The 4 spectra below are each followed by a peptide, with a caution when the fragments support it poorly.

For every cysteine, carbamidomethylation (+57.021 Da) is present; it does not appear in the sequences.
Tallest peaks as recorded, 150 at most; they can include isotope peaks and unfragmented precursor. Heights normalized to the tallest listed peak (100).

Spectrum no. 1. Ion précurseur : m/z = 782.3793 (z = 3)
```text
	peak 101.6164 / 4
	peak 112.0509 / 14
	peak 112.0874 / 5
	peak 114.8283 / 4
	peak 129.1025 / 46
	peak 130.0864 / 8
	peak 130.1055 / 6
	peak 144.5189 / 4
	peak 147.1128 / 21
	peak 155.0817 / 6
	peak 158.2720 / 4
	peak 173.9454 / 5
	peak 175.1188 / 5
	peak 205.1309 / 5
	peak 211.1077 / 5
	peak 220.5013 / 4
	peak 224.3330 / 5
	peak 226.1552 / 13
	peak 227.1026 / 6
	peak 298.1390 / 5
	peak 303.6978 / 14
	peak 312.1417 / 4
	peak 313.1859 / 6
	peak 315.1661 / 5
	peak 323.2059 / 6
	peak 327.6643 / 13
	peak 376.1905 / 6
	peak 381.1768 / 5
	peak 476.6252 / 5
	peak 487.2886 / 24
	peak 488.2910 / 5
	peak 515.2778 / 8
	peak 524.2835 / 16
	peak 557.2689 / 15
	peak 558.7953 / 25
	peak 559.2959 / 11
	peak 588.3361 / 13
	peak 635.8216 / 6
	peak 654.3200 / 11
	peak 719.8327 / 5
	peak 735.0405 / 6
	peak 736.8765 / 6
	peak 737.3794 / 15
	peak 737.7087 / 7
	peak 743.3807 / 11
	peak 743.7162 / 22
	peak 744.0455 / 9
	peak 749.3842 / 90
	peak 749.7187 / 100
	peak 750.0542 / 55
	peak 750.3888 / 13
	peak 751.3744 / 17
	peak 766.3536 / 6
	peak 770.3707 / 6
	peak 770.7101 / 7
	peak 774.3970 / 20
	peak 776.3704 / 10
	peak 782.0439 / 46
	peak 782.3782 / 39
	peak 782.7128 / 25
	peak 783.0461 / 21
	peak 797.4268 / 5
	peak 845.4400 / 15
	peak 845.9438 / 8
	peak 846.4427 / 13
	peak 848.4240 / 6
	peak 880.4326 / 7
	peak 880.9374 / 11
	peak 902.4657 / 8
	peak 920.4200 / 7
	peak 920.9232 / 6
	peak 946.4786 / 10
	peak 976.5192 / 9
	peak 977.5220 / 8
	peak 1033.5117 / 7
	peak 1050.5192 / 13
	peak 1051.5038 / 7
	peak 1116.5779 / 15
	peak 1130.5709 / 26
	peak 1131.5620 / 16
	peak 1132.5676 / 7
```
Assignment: unknown

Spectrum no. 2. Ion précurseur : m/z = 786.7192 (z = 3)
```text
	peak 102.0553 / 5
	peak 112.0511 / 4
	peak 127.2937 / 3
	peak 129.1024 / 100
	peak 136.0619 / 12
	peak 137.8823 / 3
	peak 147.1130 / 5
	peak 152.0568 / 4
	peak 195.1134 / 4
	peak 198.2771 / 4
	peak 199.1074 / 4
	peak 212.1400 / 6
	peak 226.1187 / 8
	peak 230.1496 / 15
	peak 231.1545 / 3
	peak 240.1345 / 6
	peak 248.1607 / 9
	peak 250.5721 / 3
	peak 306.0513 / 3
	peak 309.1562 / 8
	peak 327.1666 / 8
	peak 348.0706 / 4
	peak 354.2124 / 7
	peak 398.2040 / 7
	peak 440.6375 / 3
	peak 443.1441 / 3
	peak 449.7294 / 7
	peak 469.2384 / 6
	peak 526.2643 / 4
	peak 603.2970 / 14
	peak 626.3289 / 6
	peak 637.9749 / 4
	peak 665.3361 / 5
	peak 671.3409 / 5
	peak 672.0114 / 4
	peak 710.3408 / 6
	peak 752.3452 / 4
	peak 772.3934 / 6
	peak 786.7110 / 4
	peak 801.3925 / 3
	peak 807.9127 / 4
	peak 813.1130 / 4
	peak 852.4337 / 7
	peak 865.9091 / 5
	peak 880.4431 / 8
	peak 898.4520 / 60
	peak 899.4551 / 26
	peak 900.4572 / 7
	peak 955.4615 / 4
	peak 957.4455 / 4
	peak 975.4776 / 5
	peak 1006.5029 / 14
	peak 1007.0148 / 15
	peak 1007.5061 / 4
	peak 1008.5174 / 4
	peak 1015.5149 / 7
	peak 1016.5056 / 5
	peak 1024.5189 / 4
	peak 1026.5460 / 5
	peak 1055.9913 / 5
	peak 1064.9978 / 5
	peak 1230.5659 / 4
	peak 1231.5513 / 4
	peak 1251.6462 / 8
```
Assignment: no confident match

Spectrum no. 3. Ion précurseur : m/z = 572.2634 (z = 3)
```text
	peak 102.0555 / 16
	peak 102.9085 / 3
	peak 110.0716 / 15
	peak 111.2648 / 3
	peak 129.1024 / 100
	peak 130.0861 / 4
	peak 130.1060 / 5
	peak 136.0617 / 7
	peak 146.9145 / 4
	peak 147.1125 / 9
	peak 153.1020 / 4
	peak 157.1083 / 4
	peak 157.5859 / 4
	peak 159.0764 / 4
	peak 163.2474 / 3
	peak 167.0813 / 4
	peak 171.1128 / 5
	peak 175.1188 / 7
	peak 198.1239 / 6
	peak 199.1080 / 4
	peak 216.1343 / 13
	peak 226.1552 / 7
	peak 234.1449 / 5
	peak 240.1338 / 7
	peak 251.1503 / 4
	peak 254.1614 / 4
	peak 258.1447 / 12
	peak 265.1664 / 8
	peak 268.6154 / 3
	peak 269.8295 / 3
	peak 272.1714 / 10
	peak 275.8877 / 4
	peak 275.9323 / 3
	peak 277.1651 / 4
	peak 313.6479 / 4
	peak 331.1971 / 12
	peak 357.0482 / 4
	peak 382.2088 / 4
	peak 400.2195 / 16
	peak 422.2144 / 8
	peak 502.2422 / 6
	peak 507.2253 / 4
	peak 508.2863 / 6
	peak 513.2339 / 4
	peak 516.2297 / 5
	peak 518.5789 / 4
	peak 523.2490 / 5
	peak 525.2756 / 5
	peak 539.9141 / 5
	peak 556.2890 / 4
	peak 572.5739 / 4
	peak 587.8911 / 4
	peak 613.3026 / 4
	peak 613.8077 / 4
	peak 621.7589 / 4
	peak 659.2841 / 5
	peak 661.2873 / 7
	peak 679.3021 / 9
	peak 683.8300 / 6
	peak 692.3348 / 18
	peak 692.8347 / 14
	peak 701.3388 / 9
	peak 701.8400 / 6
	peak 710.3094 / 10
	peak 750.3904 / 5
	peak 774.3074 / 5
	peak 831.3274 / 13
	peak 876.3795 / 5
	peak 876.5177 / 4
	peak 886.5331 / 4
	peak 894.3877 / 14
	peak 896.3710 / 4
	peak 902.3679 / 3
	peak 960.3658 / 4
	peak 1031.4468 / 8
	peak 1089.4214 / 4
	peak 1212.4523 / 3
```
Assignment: SKSAVLHSQSS(+79.97)SSSSR, low, 45% / SKSAVLHSQS(+79.97)SSSSSR, low, 40% / SKSAVLHS(+79.97)QSSSSSSR, very low, 5%
The site of the modification is ambiguous.
Source protein: Chromodomain-helicase-DNA-binding protein 1-like (CHD1L, Q86WJ1)
Taxon: Homo sapiens
Peak labels (best match):
* 175.1188 = y1
* 523.2490 = y5
* 621.7589 = y11²⁺
* 216.1343 = b2
* 157.1083 = y1-H2O
* 679.3021 = y7-H3PO4
* 894.3877 = y9-H3PO4
* 1031.4468 = y10-H3PO4
* 516.2297 = y10-H3PO4²⁺
* 701.3388 = y14-H3PO4²⁺
* 198.1239 = b2-H2O
* 199.1080 = b2-NH3
* 110.0716 = H immonium
* 701.8400 = y14-H3PO4²⁺+i

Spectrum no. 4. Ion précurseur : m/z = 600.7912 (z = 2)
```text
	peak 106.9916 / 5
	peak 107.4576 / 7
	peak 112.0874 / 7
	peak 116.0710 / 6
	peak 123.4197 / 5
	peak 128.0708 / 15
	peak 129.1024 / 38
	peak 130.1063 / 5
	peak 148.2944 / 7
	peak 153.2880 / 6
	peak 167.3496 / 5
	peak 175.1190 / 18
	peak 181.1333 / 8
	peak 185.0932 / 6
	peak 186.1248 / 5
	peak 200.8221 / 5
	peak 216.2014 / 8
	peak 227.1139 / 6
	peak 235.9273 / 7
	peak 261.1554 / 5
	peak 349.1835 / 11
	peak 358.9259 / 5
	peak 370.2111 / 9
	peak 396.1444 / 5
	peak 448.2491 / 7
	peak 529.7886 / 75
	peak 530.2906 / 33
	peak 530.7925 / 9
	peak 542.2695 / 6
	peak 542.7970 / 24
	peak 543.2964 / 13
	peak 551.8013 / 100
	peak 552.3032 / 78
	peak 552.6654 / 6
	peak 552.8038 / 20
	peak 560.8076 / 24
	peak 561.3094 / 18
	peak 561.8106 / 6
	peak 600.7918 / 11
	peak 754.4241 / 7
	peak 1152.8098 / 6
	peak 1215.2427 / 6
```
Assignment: none found

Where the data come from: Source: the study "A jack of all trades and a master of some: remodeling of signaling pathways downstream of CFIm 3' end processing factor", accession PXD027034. Biological source: Homo sapiens. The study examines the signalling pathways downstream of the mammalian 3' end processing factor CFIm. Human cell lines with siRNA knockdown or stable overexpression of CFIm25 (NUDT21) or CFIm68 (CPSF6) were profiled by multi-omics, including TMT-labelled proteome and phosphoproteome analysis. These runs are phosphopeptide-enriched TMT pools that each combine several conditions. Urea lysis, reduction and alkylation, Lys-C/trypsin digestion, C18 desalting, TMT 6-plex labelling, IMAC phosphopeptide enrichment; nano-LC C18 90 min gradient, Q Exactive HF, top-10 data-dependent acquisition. The sample: material: cultured cells (cell line). Spectra were acquired on Q Exactive HF.